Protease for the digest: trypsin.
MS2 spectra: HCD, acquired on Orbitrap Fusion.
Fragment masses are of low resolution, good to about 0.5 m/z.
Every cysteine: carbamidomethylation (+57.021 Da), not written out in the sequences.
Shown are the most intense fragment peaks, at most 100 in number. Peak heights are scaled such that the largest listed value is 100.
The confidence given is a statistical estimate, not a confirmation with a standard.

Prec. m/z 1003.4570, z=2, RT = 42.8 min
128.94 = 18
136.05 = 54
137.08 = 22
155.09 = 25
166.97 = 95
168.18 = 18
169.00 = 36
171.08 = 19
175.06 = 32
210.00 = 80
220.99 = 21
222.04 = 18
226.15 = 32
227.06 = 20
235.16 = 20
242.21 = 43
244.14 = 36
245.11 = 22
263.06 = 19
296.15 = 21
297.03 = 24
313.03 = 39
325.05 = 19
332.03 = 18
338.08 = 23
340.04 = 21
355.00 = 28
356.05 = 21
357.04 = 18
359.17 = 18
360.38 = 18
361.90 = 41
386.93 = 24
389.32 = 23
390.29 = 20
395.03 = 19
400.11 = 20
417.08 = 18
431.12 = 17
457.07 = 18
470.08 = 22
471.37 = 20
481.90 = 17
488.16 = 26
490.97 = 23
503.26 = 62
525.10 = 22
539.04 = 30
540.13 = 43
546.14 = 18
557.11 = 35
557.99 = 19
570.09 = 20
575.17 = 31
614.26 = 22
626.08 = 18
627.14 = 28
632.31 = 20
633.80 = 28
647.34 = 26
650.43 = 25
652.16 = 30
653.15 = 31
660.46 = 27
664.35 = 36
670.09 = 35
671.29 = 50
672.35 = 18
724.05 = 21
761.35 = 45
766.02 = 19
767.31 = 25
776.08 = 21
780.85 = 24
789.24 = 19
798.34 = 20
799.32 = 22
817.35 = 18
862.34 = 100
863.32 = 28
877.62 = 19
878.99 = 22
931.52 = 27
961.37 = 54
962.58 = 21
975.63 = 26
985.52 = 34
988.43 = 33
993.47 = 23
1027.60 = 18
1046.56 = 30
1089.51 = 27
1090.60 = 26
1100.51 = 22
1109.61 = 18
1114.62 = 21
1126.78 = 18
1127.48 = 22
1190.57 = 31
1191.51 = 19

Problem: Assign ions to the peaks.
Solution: 155.09 -> y1; 226.15 -> b2-H2O; 242.21 -> y2; 244.14 -> b2; 389.32 -> y3; 470.08 -> b4-H2O; 488.16 -> b4; 503.26 -> y4; 557.11 -> b5-H2O; 575.17 -> b5; 614.26 -> y5-H2O; 632.31 -> y5; 671.29 -> b6-NH3; 672.35 -> b6-NH3+i; 761.35 -> y6; 798.34 -> b7-H2O; 799.32 -> b7-NH3; 817.35 -> y14^2; 862.34 -> y7; 863.32 -> y7+i; 961.37 -> y8; 1089.51 -> y9; 1127.48 -> b10-NH3; 1190.57 -> y10; 1191.51 -> y10+i

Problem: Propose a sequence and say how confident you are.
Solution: ENEDSLQTQVTEENFSK[Label:13C(6)15N(2)], probability 99%

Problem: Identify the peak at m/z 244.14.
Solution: m/z 244.14: b2, the first 2 residues (EN), charge 1+.

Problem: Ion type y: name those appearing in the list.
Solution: y1, y2, y3, y4, y5, y6, y7, y8, y9, y10 and y14.

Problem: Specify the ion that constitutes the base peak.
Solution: Assignment for m/z 862.34: y7, i.e. the last 7 residues (TEENFSK), charge 1+.